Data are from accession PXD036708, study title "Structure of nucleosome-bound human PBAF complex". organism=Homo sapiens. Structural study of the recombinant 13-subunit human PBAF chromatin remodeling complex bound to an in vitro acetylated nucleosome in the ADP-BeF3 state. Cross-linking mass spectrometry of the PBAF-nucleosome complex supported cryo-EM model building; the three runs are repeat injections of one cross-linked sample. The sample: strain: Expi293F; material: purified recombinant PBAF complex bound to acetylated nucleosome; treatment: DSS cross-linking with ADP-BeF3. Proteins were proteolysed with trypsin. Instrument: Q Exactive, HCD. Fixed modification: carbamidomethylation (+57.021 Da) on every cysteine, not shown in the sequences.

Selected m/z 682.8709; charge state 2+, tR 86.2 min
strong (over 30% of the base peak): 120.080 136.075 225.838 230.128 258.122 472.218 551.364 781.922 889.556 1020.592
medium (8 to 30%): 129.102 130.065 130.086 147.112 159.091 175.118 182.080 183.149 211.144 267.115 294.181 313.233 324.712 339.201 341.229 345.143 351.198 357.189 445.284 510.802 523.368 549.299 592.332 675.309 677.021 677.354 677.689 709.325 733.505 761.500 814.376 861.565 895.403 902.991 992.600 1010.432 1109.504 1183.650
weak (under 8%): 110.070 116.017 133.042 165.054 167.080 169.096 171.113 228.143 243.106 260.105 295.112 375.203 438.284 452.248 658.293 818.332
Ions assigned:
182.080	y1 +Y
345.143	y2 +Y
814.376	y6
228.143	b2 +RA
341.229	b3 +I
438.284	b4 +P
551.364	b5 +L
324.712	b6²⁺ +P
761.500	b7 +I
889.556	b8 +Q
445.284	b8²⁺
1020.592	b9 +M
510.802	b9²⁺
1183.650	b10 +Y
592.332	b10²⁺
313.233	a3
523.368	a5
733.505	a7
861.565	a8
992.600	a9
339.201	int PIQ
136.075	imm. Y
Top candidate: RAIPLPIQMYY
Probability correct: 0.99
Elemental formula: C65H101N15O15S
Mass error: -3.6 ppm
Share of listed intensity explained: 44%
Bonds covered: 9 of 10
Protein match: AT-rich interactive domain-containing protein 2 (ARID2, Q68CP9)
Precursor neutral mass: 1363.727 Da
Stretches of unproven order: R1-A2